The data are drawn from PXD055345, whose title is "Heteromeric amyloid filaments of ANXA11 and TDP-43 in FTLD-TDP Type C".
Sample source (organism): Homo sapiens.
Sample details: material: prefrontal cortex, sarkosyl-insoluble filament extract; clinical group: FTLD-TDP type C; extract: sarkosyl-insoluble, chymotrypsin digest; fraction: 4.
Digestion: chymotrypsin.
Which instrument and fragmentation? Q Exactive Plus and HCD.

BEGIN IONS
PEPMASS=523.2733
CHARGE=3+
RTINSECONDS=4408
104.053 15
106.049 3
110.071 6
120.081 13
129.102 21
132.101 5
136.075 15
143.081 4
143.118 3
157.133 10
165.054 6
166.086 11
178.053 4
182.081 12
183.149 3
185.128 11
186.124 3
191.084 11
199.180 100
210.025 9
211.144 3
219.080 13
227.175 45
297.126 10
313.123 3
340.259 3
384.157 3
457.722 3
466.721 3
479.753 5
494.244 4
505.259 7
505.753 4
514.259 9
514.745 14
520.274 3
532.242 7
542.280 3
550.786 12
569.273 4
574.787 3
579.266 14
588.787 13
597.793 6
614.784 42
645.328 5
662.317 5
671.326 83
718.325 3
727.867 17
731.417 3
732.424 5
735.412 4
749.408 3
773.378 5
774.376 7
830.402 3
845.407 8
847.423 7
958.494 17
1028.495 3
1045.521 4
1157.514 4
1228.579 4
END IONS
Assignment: LLLAESRSEGKSMF, 90%
PTMs: none
Elemental formula: C68H114N18O22S
Monoisotopic mass: 1566.8076 Da
Error: -6.1 ppm
Bond coverage: 9 of 13
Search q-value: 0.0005
Source protein: Surfeit locus protein 4 (SURF4, O15260)
Precursor neutral mass: 1566.798 Da
Fragment matches: 104.05 (Imm-M), 120.08 (Imm-F), 157.13 (int(LA-CO)), 166.09 (y1+), 185.13 (int(LA)), 186.12 (int(GK)), 191.08 (int(SM-CO)), 199.18 (a2+), 219.08 (int(SM)), 227.18 (b2+), 297.13 (y2+), 340.26 (b3+), 384.16 (y3+), 494.24 (y4-H2O+), 514.75 (y9++), 520.27 (b10-NH3++), 569.27 (y5+), 579.27 (y10++), 614.78 (y11++), 662.32 (y12-H2O++), 671.33 (y12++), 727.87 (y13++), 1157.51 (y10+)